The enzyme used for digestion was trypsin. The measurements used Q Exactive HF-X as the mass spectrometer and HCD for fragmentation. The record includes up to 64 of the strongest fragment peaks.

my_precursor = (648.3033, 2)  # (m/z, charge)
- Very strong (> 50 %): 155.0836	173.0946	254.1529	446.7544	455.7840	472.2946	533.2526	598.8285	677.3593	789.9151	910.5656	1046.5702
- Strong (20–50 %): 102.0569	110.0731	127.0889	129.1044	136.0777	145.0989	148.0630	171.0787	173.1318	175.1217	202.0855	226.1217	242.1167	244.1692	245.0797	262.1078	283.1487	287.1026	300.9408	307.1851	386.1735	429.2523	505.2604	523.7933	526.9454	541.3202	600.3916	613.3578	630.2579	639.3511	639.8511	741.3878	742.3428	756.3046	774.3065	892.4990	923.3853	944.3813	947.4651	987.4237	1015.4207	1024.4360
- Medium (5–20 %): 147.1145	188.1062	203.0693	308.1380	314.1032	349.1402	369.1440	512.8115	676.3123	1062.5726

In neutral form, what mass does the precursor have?
From (m/z − 1.00728) × 2 we get 1294.592 Da.

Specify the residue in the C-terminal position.
Glutamate (E)

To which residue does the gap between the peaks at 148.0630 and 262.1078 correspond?
Taking the difference yields 114.0448, in agreement with asparagine (N), residue mass 114.0429.

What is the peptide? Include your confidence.
ATVTDKEMASNE, 0.99

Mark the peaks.
102.0569  imm E
145.0989  a2
148.0630  y1
155.0836  b2-H2O
173.0946  b2
244.1692  a3
245.0797  y2-NH3
254.1529  b3-H2O
262.1078  y2
349.1402  y3
923.3853  y8
947.4651  b9
1024.4360  y9